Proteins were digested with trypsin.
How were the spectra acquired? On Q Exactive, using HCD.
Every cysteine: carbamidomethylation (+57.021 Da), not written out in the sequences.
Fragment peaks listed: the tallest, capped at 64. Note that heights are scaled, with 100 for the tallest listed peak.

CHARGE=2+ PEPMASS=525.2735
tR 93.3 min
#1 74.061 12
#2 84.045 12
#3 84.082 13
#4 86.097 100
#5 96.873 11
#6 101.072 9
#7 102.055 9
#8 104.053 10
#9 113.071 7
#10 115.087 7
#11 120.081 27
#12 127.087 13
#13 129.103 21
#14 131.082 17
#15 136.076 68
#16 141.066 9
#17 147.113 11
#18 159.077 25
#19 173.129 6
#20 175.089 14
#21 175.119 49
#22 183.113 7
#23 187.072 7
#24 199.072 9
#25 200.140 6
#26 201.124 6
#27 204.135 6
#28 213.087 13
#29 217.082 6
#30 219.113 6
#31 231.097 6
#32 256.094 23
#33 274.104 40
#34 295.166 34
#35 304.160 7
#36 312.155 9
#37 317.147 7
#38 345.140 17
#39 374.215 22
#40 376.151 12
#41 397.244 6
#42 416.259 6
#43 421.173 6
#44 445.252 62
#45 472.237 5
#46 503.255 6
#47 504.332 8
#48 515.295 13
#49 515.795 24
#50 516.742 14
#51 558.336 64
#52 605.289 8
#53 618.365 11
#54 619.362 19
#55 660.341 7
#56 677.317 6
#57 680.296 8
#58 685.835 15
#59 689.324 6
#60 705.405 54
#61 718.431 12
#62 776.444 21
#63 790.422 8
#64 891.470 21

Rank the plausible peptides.
ASDAFLAAQR
Reliability: 0.99

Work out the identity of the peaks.
- Q-NH3 immonium, 84.045
- L/I immonium, 86.097
- Q immonium, 101.072
- F immonium, 120.081
- a2+, 131.082
- b2-H2O+, 141.066
- b2+, 159.077
- y1+, 175.119
- internal-DA, 187.072
- internal-AF, 219.113
- b3-H2O+, 256.094
- b3+, 274.104
- a4+, 317.147
- b4+, 345.140
- y3+, 374.215
- internal-SDAF, 421.173
- y4+, 445.252
- y5+, 558.336
- b6+, 605.289
- y6+, 705.405
- y7+, 776.444
- y8+, 891.470

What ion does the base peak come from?
It is L/I immonium at m/z 86.097: the immonium ion of leucine or isoleucine.

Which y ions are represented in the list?
y1, y3, y4, y5, y6, y7 and y8.